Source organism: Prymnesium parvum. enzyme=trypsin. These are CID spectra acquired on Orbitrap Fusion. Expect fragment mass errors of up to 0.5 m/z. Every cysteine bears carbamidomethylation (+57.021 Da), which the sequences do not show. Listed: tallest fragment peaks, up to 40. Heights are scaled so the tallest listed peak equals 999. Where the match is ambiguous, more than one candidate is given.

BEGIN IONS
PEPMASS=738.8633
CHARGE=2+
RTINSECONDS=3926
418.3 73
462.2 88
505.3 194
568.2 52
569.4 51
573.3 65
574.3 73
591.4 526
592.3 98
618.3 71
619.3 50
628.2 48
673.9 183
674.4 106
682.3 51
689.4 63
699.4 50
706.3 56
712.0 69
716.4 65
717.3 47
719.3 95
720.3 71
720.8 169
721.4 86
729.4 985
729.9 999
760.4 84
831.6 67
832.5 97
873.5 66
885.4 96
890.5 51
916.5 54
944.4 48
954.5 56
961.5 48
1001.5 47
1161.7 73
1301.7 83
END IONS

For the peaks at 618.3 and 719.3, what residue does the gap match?
The spacing of 101.0 matches threonine (T), whose residue mass is 101.0.

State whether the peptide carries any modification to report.
No, none.

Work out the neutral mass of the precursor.
Computed: 1475.712 Da. Method: (m/z − 1.00728) × 2.

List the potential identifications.
- NNSSLELTISDQR - 0.99

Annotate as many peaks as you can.
y3 (418.3) | y4 (505.3) | y5 (618.3) | b6-NH3 (628.2) | y6 (719.3) | precursor-H2O²⁺ (729.9) | y7 (832.5) | b9-H2O (954.5) | y8 (961.5) | y10 (1161.7)

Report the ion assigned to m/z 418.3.
m/z: 418.3 | Ion: y3 | Description: the last 3 residues (DQR), charge 1+

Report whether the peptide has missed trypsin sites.
Count: 0.

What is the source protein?
EML-like second beta-propeller domain-containing protein (AB1Y20_022749, A0AB34JKH3), residues 966 to 978.

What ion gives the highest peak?
m/z 729.9 corresponds to precursor-H2O²⁺, i.e. the whole peptide after loss of water.